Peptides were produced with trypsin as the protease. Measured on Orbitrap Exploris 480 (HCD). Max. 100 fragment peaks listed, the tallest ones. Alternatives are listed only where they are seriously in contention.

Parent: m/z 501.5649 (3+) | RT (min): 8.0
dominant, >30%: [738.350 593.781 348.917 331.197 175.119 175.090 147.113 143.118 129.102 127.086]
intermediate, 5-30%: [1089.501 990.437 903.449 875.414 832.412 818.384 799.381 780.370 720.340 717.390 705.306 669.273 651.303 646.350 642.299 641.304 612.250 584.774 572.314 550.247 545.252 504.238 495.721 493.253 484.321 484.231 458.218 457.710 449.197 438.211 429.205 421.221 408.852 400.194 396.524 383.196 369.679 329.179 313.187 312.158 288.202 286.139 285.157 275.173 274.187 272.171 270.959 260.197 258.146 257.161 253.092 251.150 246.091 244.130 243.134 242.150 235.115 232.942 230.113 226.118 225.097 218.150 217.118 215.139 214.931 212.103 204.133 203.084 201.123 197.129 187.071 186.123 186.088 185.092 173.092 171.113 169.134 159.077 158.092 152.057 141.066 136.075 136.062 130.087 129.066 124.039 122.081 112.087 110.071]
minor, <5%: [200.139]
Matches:
  AMNPVDHPHGGGEGK - 99%
Modified residues: none | Chemical formula: C62H95N21O21S | Precursor mass error: -0.2 ppm | Matched intensity: 34% | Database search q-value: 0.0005 | Neutral mass: 1501.673 Da | Peptide ends: one end was not made by the enzyme
Ions assigned:
m/z 147.113: y1
m/z 204.133: y2
m/z 504.238: y6
m/z 641.304: y7
m/z 738.350: y8
m/z 369.679: y8(2+)
m/z 875.414: y9
m/z 438.211: y9(2+)
m/z 990.437: y10
m/z 495.721: y10(2+)
m/z 1089.501: y11
m/z 545.252: y11(2+)
m/z 593.781: y12(2+)
m/z 203.084: b2
m/z 129.102: y1-H2O
m/z 130.087: y1-NH3
m/z 186.123: y2-H2O
m/z 429.205: y5-H2O
m/z 720.340: y8-H2O
m/z 584.774: y12-H2O(2+)
m/z 175.090: a2
m/z 110.071: imm(H)